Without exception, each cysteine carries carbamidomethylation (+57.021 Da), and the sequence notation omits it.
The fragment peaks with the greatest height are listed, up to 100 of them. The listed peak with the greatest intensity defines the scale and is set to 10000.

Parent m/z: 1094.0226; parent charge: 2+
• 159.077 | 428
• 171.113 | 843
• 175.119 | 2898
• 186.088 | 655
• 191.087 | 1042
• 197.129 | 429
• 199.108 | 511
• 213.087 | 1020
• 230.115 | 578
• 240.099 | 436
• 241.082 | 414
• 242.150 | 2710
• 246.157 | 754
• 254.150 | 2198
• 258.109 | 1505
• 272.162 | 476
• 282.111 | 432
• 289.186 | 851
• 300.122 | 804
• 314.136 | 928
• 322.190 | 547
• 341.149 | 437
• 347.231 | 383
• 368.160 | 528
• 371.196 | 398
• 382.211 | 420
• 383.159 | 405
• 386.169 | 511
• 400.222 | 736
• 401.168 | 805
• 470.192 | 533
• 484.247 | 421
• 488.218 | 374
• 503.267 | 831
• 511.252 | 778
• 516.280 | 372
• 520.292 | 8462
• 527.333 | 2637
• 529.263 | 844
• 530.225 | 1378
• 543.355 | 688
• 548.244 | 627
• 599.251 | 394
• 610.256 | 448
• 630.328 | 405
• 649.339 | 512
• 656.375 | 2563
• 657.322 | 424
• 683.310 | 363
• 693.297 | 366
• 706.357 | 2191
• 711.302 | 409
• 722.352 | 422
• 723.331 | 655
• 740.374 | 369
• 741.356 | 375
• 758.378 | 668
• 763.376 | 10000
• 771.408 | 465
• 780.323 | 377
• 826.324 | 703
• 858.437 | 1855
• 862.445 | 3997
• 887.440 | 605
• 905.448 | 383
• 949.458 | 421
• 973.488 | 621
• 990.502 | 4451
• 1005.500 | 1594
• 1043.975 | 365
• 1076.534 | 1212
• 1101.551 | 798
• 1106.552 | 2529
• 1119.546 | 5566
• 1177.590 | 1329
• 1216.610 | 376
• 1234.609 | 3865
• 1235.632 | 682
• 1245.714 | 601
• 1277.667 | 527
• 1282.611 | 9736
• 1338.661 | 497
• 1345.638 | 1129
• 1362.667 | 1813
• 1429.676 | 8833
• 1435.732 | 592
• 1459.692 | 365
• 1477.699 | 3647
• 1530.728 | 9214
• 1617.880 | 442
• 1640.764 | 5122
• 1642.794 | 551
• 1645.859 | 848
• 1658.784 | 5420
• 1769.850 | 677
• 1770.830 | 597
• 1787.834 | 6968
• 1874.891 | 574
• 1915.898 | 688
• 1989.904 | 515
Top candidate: GTLQEQTFYEQVGGEPTFR
Assignment confidence: near certain, 99%
Modifications: none | Molecular formula: C97H143N25O33 | Mass error: +1.2 ppm | Cleavages seen: 16 of 18 | Protein's organism: Streptomyces rimosus | Neutral mass: 2186.031 Da
Marked peaks: 159.077 b2 | 171.113 internal-PT-CO | 175.119 y1 | 199.108 internal-PT | 230.115 internal-QT | 240.099 internal-QE-H2O | 242.150 internal-LQ | 254.150 b3-H2O | 258.109 internal-QE | 272.162 b3 | 322.190 y2 | 341.149 internal-GGEP | 368.160 internal-QEQ-H2O | 371.196 internal-LQE | 382.211 b4-H2O | 386.169 internal-QEQ | 400.222 b4 | 503.267 y4-NH3 | 511.252 b5-H2O | 520.292 y4 | 529.263 b5 | 649.339 y5 | 657.322 b6 | 706.357 y6 | 758.378 b7 | 763.376 y7 | 862.445 y8 | 887.440 b8-H2O | 905.448 b8 | 973.488 y9-NH3 | 990.502 y9 | 1101.551 y10-H2O | 1119.546 y10 | 1282.611 y11 | 1429.676 y12 | 1530.728 y13 | 1640.764 y14-H2O | 1658.784 y14 | 1787.834 y15 | 1915.898 y16

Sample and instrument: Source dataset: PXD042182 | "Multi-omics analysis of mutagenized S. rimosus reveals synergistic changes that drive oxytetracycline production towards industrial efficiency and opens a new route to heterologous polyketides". Organism(s): Streptomyces rimosus subsp. rimosus. The sample: material: cells. Proteolysis: trypsin. Source instrument: Q Exactive HF. Fragment m/z values are singly charged equivalents where a charge could be assigned, and as recorded otherwise.